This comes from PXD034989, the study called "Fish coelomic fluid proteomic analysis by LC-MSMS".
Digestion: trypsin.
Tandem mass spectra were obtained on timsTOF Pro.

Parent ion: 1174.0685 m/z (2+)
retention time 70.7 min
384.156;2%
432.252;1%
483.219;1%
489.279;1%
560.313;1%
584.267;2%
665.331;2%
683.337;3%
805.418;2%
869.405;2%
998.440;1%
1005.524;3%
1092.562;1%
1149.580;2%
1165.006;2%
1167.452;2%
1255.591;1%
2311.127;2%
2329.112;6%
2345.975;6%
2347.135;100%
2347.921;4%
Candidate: GYYVTVGEETVGSSISSAAGSGIR, near certain
Modified residues: none
Calculated monoisotopic mass: 2346.1339 Da
Precursor mass error: -4.9 ppm
Backbone bonds with an ion: 13 of 23
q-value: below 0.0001
Precursor neutral mass: 2346.122 Da
Residues whose order the peaks leave open: G1-Y3, G7-E8, T10-V11, S14-I15, S16-A18, S21-R24
Ion assignments:
precursor 2347.135
y11 1005.524
b6 683.337
b3 384.156
y9 805.418
b5 584.267
y13 1149.580
b8 869.405
b6-H2O 665.331
y6 560.313
b4 483.219
y5 489.279
y4 432.252
b9 998.440
b12 1255.591
y12 1092.562